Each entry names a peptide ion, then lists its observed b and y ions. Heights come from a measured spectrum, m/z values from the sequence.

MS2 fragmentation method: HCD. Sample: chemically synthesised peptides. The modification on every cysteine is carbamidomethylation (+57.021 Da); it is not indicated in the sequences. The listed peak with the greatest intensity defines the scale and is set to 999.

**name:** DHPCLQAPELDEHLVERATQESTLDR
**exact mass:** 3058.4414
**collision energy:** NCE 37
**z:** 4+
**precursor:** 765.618
# ProductMz,Intensity,Annotation
175.119,680,y1
253.093,999,b2
588.802,145,y10++
591.310,188,y5
623.261,136,b5
653.323,119,y11++
702.857,310,y12++
720.352,128,y6
746.705,141,y19+++
751.319,189,b6
759.400,602,y13++
770.384,80,y20+++
822.356,285,b7
827.929,235,y14++
892.450,679,y15++
949.458,107,y8
949.964,302,y16++
1006.506,370,y17++
1020.484,162,b17++
1020.496,162,y9
1119.553,802,y19++
1155.072,167,y20++
1275.643,218,y22++

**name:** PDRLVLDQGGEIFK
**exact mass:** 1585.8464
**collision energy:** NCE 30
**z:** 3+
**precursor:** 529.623
# ProductMz,Intensity,Annotation
147.113,643,y1
291.174,506,b5++
294.181,243,y2
347.716,209,b6++
389.708,119,y7++
405.229,750,b7++
407.265,113,y3
482.272,197,b4
581.341,999,b5
593.329,249,y5
650.351,888,y6
694.425,249,b6
745.404,193,y13++
778.409,358,y7
809.452,464,b7
893.436,362,y8

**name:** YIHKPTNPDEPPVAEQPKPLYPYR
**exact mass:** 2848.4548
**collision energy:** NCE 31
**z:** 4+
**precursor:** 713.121
# ProductMz,Intensity,Annotation
175.119,48,y1
277.155,49,b2
338.182,20,y2
404.721,48,y6++
414.214,159,b3
427.730,22,b7++
435.235,101,y3
476.256,49,b8++
517.295,18,y8++
519.952,71,y13+++
533.769,145,b9++
542.309,112,b4
552.303,434,y14+++
581.324,8,y9++
595.317,7,y15+++
598.291,163,b10++
598.298,163,y4
606.300,8,b16+++
645.846,24,y10++
646.817,41,b11++
666.011,72,y17+++
681.364,101,y11++
695.344,7,b12++
711.382,23,y5
730.898,72,y12++
740.409,15,b6
744.878,14,b13++
770.058,13,y20+++
779.425,564,y13++
808.435,442,y6
812.757,44,y21+++
827.951,999,y14++
854.452,120,b7
858.443,58,y22+++
892.455,88,b23+++
892.473,88,y15++
896.138,7,y23+++
936.530,26,y7
949.986,43,y16++
951.505,15,b8
998.512,82,y17++
1033.583,263,y8
1066.532,29,b9
1154.584,43,y20++
1161.641,54,y9
1195.574,98,b10
1290.684,41,y10
1361.721,47,y11
1460.790,9,y12
1557.842,22,y13
1654.895,20,y14

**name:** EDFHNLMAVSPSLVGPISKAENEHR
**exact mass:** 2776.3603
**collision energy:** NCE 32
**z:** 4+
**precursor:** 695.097
# ProductMz,Intensity,Annotation
175.119,150,y1
312.178,200,y2
442.223,48,y7++
479.708,78,b8++
485.739,97,y8++
529.204,53,b4
542.281,28,y9++
545.293,289,y15+++
555.263,79,y4
572.758,60,b10++
574.304,62,y16+++
590.807,303,y10++
619.318,912,y11++
643.247,126,b5
668.852,602,y12++
674.686,24,y19+++
684.306,71,y5
725.394,286,y13++
755.343,234,y6
756.331,339,b6
768.910,440,y14++
817.436,999,y15++
847.914,31,b16++
860.952,408,y16++
883.438,82,y7
883.446,82,y24+++
887.372,269,b7
910.487,53,y17++
946.005,48,y18++
958.409,523,b8
970.470,235,y8
1057.477,202,b9
1083.554,50,y9
1144.509,76,b10
1180.607,134,y10
1237.628,300,y11
1336.697,57,y12
1633.866,27,y15

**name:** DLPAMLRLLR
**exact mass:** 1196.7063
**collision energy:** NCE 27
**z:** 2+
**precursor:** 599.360
# ProductMz,Intensity,Annotation
175.119,101,y1
229.118,16,b2
485.305,172,y8++
541.847,999,y9++
797.434,21,b7
969.603,15,y8
1023.602,75,b9

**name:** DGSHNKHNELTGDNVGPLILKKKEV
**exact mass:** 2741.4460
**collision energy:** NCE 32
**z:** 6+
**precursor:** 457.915
# ProductMz,Intensity,Annotation
118.086,411,y1
173.056,104,b2
211.143,294,y5+++
247.129,27,y2
324.227,86,y8+++
340.481,44,b9+++
356.578,199,y9+++
372.753,28,y6++
375.224,143,y3
375.585,52,y10+++
378.176,61,b10+++
397.147,28,b4
411.858,103,b11+++
429.295,88,y7++
430.866,74,b12+++
469.208,162,b13+++
485.837,170,y8++
503.319,165,y4
510.218,302,b9++
534.363,580,y9++
562.874,999,y10++
566.760,325,b10++
617.284,242,b11++
645.795,225,b12++
703.308,748,b13++
744.498,184,y6
857.582,125,y7
970.666,36,y8

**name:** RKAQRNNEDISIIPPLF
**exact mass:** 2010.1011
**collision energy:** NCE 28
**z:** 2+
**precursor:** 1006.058
# ProductMz,Intensity,Annotation
166.086,39,y1
376.223,43,y3
473.276,999,y4
556.781,334,b9++
586.360,38,y5
713.381,150,b12++
769.924,724,b13++
818.450,122,b14++
899.560,73,y8
923.518,157,b16++
1112.556,217,b9
1538.840,163,b13

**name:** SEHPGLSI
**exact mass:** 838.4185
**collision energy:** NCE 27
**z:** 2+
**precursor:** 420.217
# ProductMz,Intensity,Annotation
110.071,180,H immonium
132.102,991,y1
217.082,56,b2
219.134,933,y2
254.611,16,b5++
311.153,20,b6++
332.218,7,y3
354.141,999,b3
354.669,144,b7++
451.194,29,b4
486.292,105,y5
508.215,346,b5
621.299,987,b6
623.351,45,y6
708.331,843,b7
752.394,11,y7

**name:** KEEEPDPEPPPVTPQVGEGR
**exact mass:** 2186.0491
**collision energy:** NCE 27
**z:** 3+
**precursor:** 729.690
# ProductMz,Intensity,Annotation
175.119,132,y1
232.140,38,y2
371.696,104,y7++
418.204,28,y4
422.220,32,y8++
516.230,48,b4
520.280,59,y10++
526.233,32,b9++
568.807,328,y11++
574.759,47,b10++
617.333,999,y12++
645.331,30,y6
728.310,119,b6
742.384,171,y7
843.432,85,y8
954.405,460,b8
1039.553,174,y10
1136.606,78,y11

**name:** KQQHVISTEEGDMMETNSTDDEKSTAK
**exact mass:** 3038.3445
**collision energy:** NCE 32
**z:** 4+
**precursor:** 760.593
# ProductMz,Intensity,Annotation
147.113,509,y1
218.150,291,y2
261.643,326,b4++
311.177,550,b5++
319.198,240,y3
367.719,607,b6++
406.230,442,y4
411.235,146,b7++
461.759,223,b8++
522.278,994,b4
526.280,213,b9++
534.325,215,y5
541.254,145,y10++
590.801,259,b10++
598.276,135,y11++
621.347,917,b5
648.799,411,y12++
663.367,190,y6
676.826,999,b12++
713.321,380,y13++
734.431,378,b6
742.346,519,b13++
778.394,285,y7
778.841,320,y14++
807.866,167,b14++
872.387,140,b15++
893.421,469,y8
930.385,407,y17++
994.469,450,y9
994.907,183,y18++
1081.501,434,y10
1153.468,161,y21++
1195.544,279,y11
1296.591,438,y12
1425.634,184,y13

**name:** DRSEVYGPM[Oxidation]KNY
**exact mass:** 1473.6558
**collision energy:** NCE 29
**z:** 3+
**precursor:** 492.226
# ProductMz,Intensity,Annotation
182.081,292,y1
244.609,20,b4++
272.135,26,b2
294.143,16,b5++
296.124,21,y2
334.657,367,y5++
359.167,15,b3
363.168,213,y6++
375.674,13,b6++
404.185,34,b7++
424.219,111,y3
444.700,76,y7++
452.712,11,b8++
488.210,574,b4
526.229,21,b9++
571.254,48,y4
587.278,999,b5
590.277,27,b10++
647.298,94,b11++
668.307,164,y5
680.322,35,y11++
725.329,178,y6
750.342,151,b6
807.363,142,b7
888.392,35,y7
987.460,5,y8
1051.451,20,b9